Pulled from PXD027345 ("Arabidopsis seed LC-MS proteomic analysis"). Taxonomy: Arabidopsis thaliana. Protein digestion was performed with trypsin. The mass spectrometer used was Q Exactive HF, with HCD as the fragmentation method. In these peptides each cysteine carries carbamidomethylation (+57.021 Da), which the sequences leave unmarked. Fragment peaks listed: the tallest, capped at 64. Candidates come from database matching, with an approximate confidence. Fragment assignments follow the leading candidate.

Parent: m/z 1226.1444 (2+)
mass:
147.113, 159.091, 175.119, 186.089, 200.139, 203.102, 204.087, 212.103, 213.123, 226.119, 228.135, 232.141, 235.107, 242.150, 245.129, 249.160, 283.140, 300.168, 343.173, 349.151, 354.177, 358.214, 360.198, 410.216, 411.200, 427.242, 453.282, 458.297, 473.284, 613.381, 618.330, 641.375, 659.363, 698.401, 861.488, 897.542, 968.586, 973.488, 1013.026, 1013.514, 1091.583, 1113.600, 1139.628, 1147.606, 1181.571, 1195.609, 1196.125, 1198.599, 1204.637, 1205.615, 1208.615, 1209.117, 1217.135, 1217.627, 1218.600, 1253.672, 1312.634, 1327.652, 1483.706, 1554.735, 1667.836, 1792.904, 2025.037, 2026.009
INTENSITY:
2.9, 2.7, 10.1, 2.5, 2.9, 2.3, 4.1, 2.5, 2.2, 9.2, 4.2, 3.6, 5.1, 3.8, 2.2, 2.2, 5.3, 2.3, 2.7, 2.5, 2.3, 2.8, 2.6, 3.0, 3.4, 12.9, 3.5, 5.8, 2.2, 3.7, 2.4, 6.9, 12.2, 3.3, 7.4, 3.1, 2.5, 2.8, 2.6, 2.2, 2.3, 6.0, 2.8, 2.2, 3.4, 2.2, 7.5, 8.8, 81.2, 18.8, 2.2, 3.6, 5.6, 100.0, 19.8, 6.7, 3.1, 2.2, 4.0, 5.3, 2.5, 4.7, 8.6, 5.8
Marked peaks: 1217.63 = precursor-17^2; 427.24 = b3; 659.36 = y5; 175.12 = y1; 226.12 = int(PQ); 1198.60 = y10; 2025.04 = y18; 1253.67 = b11; 1217.14 = precursor-18^2; 1554.74 = y14; 283.14 = int(PQG); 1792.90 = b16; 1483.71 = y13; 242.15 = int(LQ); 232.14 = y2; 1181.57 = y10-17; 411.20 = int(PQGQ); 897.54 = b7; 1312.63 = y11; 410.22 = b3-17; 358.21 = int(PFL); 1139.63 = b10; 973.49 = y8; 343.17 = y3-17; 159.09 = W immonium; 360.20 = y3; 1013.03 = y18^2; 968.59 = b8; 1667.84 = y15; 212.10 = int(NP); 186.09 = int(QG); 618.33 = b11-18^2; 1147.61 = y20^2; 473.28 = y4; 245.13 = int(PF)
Match: (+43.01)-NLRPFLIAGNNPQGQEWLQGR
Certainty: 85%
Lower-ranked matches: none found
PTMs: carbamylation on the N-terminus; Molecular formula: C108H167N35O31; Monoisotopic mass: 2450.2567 Da; Error: +7.1 ppm; Matched intensity: 54%; Bond coverage: 13 of 20